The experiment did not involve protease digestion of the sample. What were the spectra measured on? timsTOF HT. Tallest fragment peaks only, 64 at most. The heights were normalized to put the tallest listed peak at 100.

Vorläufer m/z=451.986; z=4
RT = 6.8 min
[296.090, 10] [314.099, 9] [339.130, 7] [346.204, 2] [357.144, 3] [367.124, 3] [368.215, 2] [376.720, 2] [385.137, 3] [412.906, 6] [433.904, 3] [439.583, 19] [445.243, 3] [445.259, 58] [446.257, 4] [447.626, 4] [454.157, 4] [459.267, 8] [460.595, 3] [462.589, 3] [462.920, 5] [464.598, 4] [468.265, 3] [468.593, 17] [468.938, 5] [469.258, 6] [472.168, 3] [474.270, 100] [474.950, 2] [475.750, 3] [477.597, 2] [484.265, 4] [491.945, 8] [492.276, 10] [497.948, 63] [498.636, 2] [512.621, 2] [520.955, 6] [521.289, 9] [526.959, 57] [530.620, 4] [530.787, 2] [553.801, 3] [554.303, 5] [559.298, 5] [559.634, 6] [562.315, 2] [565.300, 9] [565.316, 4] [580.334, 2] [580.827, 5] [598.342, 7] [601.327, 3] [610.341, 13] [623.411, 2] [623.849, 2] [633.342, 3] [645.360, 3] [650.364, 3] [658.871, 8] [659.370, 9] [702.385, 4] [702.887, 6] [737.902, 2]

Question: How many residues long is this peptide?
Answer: It contains 16 residues.

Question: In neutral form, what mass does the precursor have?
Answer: M = (m/z − 1.00728) × 4 = 1803.915 Da.

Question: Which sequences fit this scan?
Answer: [-17.0265]-QDSASPIRNTHRGQVR 0.99

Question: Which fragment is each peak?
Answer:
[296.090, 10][b3-H2O] [314.099, 9][b3] [339.130, 7][n/a] [346.204, 2][n/a] [357.144, 3][a4] [367.124, 3][b4-H2O] [368.215, 2][n/a] [376.720, 2][y6++] [385.137, 3][b4] [412.906, 6][y10+++] [433.904, 3][n/a] [439.583, 19][n/a] [445.243, 3][n/a] [445.259, 58][y11+++] [446.257, 4][n/a] [447.626, 4][n/a] [454.157, 4][b5-H2O] [459.267, 8][y4] [460.595, 3][n/a] [462.589, 3][n/a] [462.920, 5][n/a] [464.598, 4][n/a] [468.265, 3][n/a] [468.593, 17][n/a] [468.938, 5][n/a] [469.258, 6][n/a] [472.168, 3][b5] [474.270, 100][y12+++] [474.950, 2][n/a] [475.750, 3][y8-NH3++] [477.597, 2][n/a] [484.265, 4][y8++] [491.945, 8][n/a] [492.276, 10][n/a] [497.948, 63][y13+++] [498.636, 2][n/a] [512.621, 2][n/a] [520.955, 6][n/a] [521.289, 9][n/a] [526.959, 57][y14+++] [530.620, 4][n/a] [530.787, 2][n/a] [553.801, 3][y9-NH3++] [554.303, 5][n/a] [559.298, 5][n/a] [559.634, 6][n/a] [562.315, 2][y9++] [565.300, 9][y15+++] [565.316, 4][n/a] [580.334, 2][n/a] [580.827, 5][n/a] [598.342, 7][y5-NH3] [601.327, 3][n/a] [610.341, 13][y10-NH3++] [623.411, 2][n/a] [623.849, 2][n/a] [633.342, 3][n/a] [645.360, 3][n/a] [650.364, 3][n/a] [658.871, 8][y11-NH3++] [659.370, 9][y11-NH3++ isotope] [702.385, 4][y12-NH3++] [702.887, 6][n/a] [737.902, 2][y13-NH3++]

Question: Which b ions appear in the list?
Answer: b3, b4 and b5.